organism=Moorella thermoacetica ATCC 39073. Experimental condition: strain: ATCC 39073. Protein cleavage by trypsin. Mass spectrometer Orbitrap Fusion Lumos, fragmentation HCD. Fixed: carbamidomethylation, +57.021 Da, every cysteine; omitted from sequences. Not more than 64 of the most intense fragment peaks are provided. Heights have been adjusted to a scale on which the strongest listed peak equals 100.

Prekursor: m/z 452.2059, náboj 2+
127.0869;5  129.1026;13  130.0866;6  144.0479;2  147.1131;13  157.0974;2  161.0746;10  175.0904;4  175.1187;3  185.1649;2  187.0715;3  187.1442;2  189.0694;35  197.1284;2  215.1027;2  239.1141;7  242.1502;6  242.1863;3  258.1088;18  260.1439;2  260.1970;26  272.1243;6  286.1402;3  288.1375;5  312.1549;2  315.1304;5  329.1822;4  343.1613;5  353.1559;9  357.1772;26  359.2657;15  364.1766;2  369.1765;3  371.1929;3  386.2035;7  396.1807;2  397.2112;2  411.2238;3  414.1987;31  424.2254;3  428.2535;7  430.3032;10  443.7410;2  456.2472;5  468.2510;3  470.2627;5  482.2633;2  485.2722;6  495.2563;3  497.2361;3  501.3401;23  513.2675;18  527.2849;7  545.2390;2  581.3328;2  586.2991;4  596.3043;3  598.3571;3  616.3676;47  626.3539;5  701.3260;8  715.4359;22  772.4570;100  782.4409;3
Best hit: AMDFYTR
Confidence: 45%
Ions assigned: y1 175.1187 | y4 586.2991 | y5 701.3260 | a2 175.0904